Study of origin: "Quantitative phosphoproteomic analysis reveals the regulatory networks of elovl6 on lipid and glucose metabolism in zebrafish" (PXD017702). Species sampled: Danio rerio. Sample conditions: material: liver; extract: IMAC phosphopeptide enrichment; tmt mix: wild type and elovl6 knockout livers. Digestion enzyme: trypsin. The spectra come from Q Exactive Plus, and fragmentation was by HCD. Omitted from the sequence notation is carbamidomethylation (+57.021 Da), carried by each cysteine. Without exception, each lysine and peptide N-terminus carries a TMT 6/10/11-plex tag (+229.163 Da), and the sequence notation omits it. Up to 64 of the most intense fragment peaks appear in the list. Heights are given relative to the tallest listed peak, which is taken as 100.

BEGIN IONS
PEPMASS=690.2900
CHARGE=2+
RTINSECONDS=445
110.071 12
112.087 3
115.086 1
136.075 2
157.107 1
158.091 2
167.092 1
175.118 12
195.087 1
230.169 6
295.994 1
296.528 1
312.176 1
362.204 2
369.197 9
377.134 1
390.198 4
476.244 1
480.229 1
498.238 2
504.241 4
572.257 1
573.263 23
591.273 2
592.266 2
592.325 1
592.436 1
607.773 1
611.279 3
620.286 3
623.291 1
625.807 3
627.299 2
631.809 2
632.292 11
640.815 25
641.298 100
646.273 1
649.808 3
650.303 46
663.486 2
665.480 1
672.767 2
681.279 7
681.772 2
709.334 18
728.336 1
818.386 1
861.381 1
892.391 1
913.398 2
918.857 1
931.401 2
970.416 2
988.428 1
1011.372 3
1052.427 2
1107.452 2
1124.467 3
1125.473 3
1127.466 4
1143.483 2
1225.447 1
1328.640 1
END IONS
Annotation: y1 +R 175.12, y2 +H 312.18, y3 +G 369.20, y4 +E 498.24, y6 +PN 709.33, b1 +C 390.20, b2 +N 504.24, b6 1011.37, y1-H2O 157.11, y1-NH3 158.09, y4-H2O 480.23, y8-H3PO4 892.39, b3-H3PO4 573.26, b6-H3PO4 913.40, b7-H3PO4 970.42, a1 362.20, a2 476.24, precursor-H3PO4^2 641.30, precursor-H2O^2 681.28, precursor-NH3^2 681.77, int. GH-CO 167.09, int. GH 195.09, imm(H) 110.07, imm(R-NH3) 112.09, tag ion 230.17
Interpretation: CNS[Phospho]PNEGHR [near certain, 99%]
Chemical formula: C48[13C]4H84N18[15N]O21PS | Error: +0.2 ppm | Matched intensity: 60% | Cleavages seen: 7 of 8 | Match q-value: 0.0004 | Protein: Death-inducer obliterator 1 (si:ch73-181d5.4, E7FB55) | Residues: 2130-2138 | Taxon: Danio rerio | Observed mass: 1378.565 Da | Order not shown by the fragments: P4-N5